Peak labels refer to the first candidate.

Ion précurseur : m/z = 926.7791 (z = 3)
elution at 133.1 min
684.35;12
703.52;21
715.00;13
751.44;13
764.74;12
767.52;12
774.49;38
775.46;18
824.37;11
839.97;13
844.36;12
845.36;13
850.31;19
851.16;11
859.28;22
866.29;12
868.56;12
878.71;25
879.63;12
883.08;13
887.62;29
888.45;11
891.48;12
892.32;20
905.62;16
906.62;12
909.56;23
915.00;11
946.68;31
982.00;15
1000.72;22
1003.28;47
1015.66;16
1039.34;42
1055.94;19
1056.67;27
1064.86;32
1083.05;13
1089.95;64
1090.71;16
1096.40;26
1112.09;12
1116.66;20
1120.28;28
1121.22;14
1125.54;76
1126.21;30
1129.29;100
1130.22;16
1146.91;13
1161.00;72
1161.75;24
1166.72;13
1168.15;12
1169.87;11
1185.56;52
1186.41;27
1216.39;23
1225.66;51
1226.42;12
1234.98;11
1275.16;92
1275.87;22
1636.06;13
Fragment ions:
y(6)	703.52
y(7)	774.49
y(8)	887.62
y(9)	1015.66
y(14)++	824.37
y(18)++	1039.34
y(19)++	1089.95
y(20)++	1125.54
y(21)++	1161.00
b(18)++	1003.28
b(20)++	1096.40
b(7)-H2O	684.35
b(17)++ or b(9)	946.68
y(7) iso1	775.46
y(8) iso1	888.45
Candidates, best first:
1) VMVEAATDEDAERFAQQIADVVQDK [almost certain, 99%]
Modified residues: none
Monoisotopic mass: 2777.3178 Da
Precursor error: -0.8 ppm
Cleavages seen: 10 of 24
Protein: Phosphoglucosamine mutase (glmM, A6QJ02)
Residues: 422-446
Neutral mass: 2777.315 Da

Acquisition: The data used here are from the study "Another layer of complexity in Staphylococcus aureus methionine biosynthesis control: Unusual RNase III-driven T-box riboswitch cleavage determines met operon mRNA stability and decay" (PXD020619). The sample material stems from Staphylococcus aureus subsp. aureus str. Newman. Recorded for this sample: strain: Newman; material: cells; medium: chemically defined medium without methionine; treatment: methionine addition after methionine deprivation; dose: 10 mM methionine; time: 60 min after methionine addition; method: Orbitrap Elite, label-free. The sample was digested using trypsin. Fragmentation = CID. The fragment scans are low resolution (about ±0.5 m/z).